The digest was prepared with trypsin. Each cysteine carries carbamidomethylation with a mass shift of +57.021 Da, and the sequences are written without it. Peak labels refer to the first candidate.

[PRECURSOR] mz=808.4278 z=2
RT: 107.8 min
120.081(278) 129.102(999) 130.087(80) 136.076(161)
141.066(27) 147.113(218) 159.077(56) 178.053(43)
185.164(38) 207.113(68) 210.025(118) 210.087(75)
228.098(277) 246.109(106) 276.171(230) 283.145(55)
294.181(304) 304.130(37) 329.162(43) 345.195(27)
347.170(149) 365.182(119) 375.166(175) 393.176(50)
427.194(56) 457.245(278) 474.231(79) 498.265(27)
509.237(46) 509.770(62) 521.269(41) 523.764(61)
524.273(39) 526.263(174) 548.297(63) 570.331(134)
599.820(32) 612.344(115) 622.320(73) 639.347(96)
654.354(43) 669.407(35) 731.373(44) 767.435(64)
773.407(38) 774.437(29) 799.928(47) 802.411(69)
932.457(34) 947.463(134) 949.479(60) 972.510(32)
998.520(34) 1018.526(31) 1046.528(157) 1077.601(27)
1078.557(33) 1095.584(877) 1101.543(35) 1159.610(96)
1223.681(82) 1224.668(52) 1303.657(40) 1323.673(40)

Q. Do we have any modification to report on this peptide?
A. None to report.

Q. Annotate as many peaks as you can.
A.
ion	m/z
immonium F	120.081
y1-H2O	129.102
y1-NH3	130.087
immonium Y	136.076
b2-H2O	141.066
y1	147.113
b2	159.077
b3-H2O	228.098
b3	246.109
y2-H2O	276.171
y2	294.181
a4	365.182
b4-H2O	375.166
b4	393.176
internal PTNN	427.194
y3	457.245
b9++	474.231
b5	521.269
b10++	523.764
internal PTNNV	526.263
y9++	548.297
y4	570.331
y10++	612.344
internal PTNNVI	639.347
y5	669.407
precursor-NH3++	799.928
b9	947.463
y8	998.520
a10	1018.526
b10	1046.528
y9-NH3	1078.557
y9	1095.584
b11	1159.610
y10	1223.681

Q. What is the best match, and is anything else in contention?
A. ASSFKPTNNVIYFK
Confidence: 0.99
Other contenders: none

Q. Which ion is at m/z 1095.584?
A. The peak at m/z 1095.584 is y9: the last 9 residues (PTNNVIYFK), charge 1+.

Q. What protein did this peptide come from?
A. Putative phosphoesterase SAV1015 (SAV1015, Q99V77), residues 72 to 85.

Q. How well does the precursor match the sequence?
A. Calculated m/z: 808.4276; error: +0.3 ppm.